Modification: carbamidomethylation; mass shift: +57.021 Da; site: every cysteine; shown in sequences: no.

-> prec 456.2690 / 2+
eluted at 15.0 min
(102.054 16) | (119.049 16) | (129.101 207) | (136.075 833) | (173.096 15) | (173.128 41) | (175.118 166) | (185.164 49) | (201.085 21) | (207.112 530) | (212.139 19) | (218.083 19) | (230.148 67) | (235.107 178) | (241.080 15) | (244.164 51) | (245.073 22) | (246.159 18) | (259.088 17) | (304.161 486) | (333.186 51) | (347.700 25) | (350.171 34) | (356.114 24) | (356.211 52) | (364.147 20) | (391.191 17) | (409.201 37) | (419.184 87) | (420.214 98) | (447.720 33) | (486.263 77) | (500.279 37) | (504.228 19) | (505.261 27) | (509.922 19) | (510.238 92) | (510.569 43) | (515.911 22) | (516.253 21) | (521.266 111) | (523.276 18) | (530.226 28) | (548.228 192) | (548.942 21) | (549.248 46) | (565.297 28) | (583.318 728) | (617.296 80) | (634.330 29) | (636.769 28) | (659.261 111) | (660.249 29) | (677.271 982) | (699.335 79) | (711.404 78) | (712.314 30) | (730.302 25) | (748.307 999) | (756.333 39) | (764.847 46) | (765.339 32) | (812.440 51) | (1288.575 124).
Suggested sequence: VTKPPVDR [fairly confident, 95%]
PTMs: none; Intensity explained: 15%; Bonds covered: 4 of 7; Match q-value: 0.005; Measured neutral mass: 910.523 Da
Interpreted peaks: 173.128: a2, 175.118: y1, 347.700: y6-NH3(2+), 356.211: y6(2+), 486.263: y4, 583.318: y5, 711.404: y6
Looks chimeric with: YAEEDER (2+), giving 235.107: b2, 304.161: y2, 364.147: b3, 419.184: y3, 548.228: y4, 677.271: y5, 748.307: y6

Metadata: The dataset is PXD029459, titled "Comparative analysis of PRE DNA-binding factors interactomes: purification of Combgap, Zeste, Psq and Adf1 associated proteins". Origin (species): Drosophila melanogaster. Recorded for this sample: strain: S2 cells; material: nuclear extract; extract: immunoprecipitation eluate. Digestion was done with trypsin. These spectra were measured on Orbitrap Fusion Lumos.